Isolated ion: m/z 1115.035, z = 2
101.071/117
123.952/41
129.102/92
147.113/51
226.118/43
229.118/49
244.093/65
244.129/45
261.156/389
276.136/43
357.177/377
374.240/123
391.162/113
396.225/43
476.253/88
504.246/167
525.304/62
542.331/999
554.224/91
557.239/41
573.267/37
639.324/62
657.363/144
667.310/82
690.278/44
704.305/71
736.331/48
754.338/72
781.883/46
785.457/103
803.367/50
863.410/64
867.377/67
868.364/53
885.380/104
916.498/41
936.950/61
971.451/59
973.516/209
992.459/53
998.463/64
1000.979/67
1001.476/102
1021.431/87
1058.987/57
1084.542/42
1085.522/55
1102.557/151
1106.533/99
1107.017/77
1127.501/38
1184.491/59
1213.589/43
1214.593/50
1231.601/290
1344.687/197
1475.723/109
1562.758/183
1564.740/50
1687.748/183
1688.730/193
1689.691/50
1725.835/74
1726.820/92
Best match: IDQFYSMIEEGMKDPAINK 99%
PTMs: none; Formula: C98H153N23O32S2; Explained intensity: 83%; Bonds covered: 16 of 18; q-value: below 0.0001; Protein match: OmpA/MotB domain protein (Celly_2774, F0RB14); Position in protein: 267-285; Taxon: Cellulophaga lytica; Precursor neutral mass: 2228.055 Da
Peaks accounted for: y1 (147.113); y2 (261.156); y3 (374.240); y5 (542.331); y6 (657.363); y7 (785.457); y8 (916.498); y9 (973.516); y10 (1102.557); y11 (1231.601); y12 (1344.687); y13 (1475.723); y14 (1562.758); y14^2 (781.883); y15 (1725.835); y15^2 (863.410); y16^2 (936.950); y17^2 (1000.979); b2 (229.118); b3 (357.177); b4 (504.246); b5 (667.310); b6 (754.338); b7 (885.380); b8 (998.463); b9 (1127.501); b14 (1687.748); y1-18 (129.102); y2-17 (244.129); y5-17 (525.304); y10-18 (1084.542); y10-17 (1085.522); y11-18 (1213.589); y17-17^2 (992.459); b6-18 (736.331); b7-18 (867.377); b7-17 (868.364); a4 (476.253); DQ internal (244.093); QF internal (276.136); DQF internal (391.162); PAIN internal (396.225); DQFY internal (554.224); immonium Q (101.071); y17^2 iso1 (1001.476); y11-18 iso1 (1214.593)

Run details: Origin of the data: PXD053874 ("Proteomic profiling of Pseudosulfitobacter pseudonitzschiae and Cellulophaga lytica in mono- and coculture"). Species listed for the study: Cellulophaga lytica and Pseudosulfitobacter pseudonitzschiae. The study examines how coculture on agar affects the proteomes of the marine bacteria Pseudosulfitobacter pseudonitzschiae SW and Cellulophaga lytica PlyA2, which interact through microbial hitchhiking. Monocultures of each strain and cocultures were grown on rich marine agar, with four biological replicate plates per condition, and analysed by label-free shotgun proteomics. The protease here was trypsin. Fragmentation was carried out by HCD, with Orbitrap Exploris 480 as the instrument.